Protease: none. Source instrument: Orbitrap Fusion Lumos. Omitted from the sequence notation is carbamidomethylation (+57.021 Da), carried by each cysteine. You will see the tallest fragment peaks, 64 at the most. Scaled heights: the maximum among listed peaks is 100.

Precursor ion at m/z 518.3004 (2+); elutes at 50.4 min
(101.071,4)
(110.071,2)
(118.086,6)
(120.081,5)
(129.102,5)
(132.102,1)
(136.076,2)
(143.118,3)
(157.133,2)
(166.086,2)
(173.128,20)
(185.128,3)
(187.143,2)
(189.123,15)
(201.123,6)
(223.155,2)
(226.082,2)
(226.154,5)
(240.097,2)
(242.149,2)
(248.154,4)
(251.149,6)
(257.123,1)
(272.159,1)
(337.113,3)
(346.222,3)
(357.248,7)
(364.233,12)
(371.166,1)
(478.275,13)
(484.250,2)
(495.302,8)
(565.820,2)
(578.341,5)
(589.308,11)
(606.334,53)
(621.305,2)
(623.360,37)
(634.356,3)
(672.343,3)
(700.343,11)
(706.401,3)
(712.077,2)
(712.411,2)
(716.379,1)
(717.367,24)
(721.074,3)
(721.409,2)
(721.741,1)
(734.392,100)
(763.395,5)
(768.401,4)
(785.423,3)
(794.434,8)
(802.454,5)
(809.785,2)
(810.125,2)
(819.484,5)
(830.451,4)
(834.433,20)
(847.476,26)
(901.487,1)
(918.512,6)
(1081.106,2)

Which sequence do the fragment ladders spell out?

A neutral mass of 1034.586 Da follows from the precursor at m/z 518.3004 with charge 2+.

Take a proton (1.007) as the start and read the b series from the N-terminus:
b2 251.149: +250.142 = possibly H + L/I
b3 364.233: +113.084 = L/I
b4 478.275: +114.042 = N
b5 606.334: +128.059 = Q
b6 734.392: +128.058 = Q
b7 847.476: +113.084 = L/I
b8 918.512: +71.036 = A
From the last b ion up to MH+ less water: 99.07 = V

Together the steps give {250.142}LNQQLAV, with each open stretch written as its mass. L is written for L/I.

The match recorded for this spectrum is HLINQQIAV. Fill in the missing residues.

250.142: HL, 250.143 by calculation
Calculated mass 1034.587 Da; observed 1034.586 Da.

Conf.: 99%
Ion assignments:
imm Q	101.071
imm H	110.071
y1	118.086
int(IA-CO)	157.133
int(IA)	185.128
y2	189.123
a2	223.155
int(QI)	242.149
b2	251.149
int(QQ)	257.123
b3-H2O	346.222
b3	364.233
int(NQQ)	371.166
b4	478.275
int(INQQ)	484.250
a5	578.341
b5-NH3	589.308
b5	606.334
a6	706.401
b6-H2O	716.379
b6-NH3	717.367
b6	734.392
a7	819.484
b7-NH3	830.451
b7	847.476
b8-NH3	901.487
b8	918.512